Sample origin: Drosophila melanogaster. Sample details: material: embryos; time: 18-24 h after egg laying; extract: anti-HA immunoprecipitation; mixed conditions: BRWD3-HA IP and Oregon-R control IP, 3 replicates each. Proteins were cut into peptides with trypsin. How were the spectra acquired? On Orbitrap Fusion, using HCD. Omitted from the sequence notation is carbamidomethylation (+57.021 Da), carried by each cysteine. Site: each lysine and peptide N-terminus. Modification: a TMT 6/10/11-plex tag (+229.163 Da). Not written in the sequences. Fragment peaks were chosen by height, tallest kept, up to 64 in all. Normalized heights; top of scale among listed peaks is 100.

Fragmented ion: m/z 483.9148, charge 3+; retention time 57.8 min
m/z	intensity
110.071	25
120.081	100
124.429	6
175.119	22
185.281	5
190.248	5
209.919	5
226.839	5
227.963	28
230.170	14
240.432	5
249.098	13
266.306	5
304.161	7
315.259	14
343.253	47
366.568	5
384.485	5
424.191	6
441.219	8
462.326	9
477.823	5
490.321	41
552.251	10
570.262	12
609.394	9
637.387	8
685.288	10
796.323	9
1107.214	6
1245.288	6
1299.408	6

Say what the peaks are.
y1 (175.119), y2 (304.161), y3 (441.219), y4 (570.262), y5 (685.288), b1 (343.253), b2 (490.321), b3 (637.387), y3-NH3 (424.191), y4-H2O (552.251), y6-NH3 (796.323), a1 (315.259), a2 (462.326), a3 (609.394), imm(H) (110.071), imm(F) (120.081), intact tag (230.170)

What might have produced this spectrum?
IFFQDEHER
Match confidence: very strong, 99%